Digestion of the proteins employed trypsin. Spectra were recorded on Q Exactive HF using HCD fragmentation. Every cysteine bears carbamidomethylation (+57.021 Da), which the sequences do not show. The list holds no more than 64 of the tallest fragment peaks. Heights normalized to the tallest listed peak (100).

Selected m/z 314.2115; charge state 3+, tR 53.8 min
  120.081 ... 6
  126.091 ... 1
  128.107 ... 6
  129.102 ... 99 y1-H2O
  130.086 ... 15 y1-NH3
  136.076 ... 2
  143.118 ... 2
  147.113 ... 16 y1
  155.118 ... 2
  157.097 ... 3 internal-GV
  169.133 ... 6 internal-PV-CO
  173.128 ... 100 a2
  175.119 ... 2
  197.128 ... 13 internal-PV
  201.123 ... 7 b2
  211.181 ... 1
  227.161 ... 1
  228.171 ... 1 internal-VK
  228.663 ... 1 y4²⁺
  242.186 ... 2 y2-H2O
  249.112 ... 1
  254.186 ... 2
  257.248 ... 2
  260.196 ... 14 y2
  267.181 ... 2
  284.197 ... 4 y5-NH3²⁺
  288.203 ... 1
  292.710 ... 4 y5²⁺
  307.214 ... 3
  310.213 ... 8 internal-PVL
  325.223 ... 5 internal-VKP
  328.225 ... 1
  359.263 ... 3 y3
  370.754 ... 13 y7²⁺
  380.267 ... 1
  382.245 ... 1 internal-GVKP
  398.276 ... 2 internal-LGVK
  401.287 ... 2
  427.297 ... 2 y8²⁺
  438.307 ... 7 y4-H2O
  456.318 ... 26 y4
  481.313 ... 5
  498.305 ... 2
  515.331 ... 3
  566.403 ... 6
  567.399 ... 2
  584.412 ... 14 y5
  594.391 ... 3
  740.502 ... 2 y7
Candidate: SLGVKPVLK
Chance of being right: 99%
Runners-up: none
Mods: none
Bond coverage: 7 of 8
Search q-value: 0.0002